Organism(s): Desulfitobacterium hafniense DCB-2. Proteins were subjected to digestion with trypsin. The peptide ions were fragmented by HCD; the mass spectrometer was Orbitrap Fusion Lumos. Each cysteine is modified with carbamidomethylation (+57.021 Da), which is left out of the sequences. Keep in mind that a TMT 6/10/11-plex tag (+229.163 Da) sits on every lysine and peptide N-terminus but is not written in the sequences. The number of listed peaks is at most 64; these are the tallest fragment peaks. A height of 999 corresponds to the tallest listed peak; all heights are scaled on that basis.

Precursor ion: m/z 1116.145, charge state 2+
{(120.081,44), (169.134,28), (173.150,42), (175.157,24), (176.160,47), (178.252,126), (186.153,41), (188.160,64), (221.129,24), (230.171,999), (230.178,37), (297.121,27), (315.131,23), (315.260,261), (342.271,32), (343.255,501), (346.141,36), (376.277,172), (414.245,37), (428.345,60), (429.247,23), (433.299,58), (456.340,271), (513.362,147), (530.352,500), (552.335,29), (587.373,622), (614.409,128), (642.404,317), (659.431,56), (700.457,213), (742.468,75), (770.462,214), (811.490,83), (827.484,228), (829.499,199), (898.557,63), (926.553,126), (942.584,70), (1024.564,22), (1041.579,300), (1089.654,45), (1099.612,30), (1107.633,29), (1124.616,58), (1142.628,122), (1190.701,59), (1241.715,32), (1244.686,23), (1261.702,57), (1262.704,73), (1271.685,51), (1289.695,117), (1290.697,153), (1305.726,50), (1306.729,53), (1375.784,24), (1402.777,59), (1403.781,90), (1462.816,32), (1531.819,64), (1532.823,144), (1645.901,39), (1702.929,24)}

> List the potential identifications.
LLGEQGVDTFIELGPGK
Match confidence: very strong, 99%

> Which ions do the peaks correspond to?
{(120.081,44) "imm(F)", (169.134,28) "unknown", (173.150,42) "unknown", (175.157,24) "unknown", (176.160,47) "unknown", (178.252,126) "unknown", (186.153,41) "unknown", (188.160,64) "unknown", (221.129,24) "unknown", (230.171,999) "intact tag", (230.178,37) "unknown", (297.121,27) "internal-GEQ-18", (315.131,23) "internal-GEQ", (315.260,261) "a1", (342.271,32) "unknown", (343.255,501) "b1", (346.141,36) "unknown", (376.277,172) "y1", (414.245,37) "unknown", (428.345,60) "a2", (429.247,23) "unknown", (433.299,58) "y2", (456.340,271) "b2", (513.362,147) "b3", (530.352,500) "y3", (552.335,29) "unknown", (587.373,622) "y4", (614.409,128) "a4", (642.404,317) "b4", (659.431,56) "unknown", (700.457,213) "y5", (742.468,75) "a5", (770.462,214) "b5", (811.490,83) "y6-18", (827.484,228) "b6", (829.499,199) "y6", (898.557,63) "a7", (926.553,126) "b7", (942.584,70) "y7", (1024.564,22) "unknown", (1041.579,300) "b8", (1089.654,45) "y8", (1099.612,30) "unknown", (1107.633,29) "precursor-17^2", (1124.616,58) "b9-18", (1142.628,122) "b9", (1190.701,59) "y9", (1241.715,32) "unknown", (1244.686,23) "unknown", (1261.702,57) "a10", (1262.704,73) "a10+i", (1271.685,51) "b10-18", (1289.695,117) "b10", (1290.697,153) "b10+i", (1305.726,50) "y10", (1306.729,53) "y10+i", (1375.784,24) "unknown", (1402.777,59) "b11", (1403.781,90) "b11+i", (1462.816,32) "unknown", (1531.819,64) "b12", (1532.823,144) "unknown", (1645.901,39) "unknown", (1702.929,24) "unknown"}

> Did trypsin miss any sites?
Zero.

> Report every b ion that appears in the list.
b1, b2, b3, b4, b5, b6, b7, b8, b9, b10, b11 and b12.

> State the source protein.
Malonyl CoA-acyl carrier protein transacylase (Dhaf_3818, B8FRS4), residues 263 to 279.

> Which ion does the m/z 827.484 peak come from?
Peak m/z 827.484 -> b6: the first 6 residues (LLGEQG), charge 1+.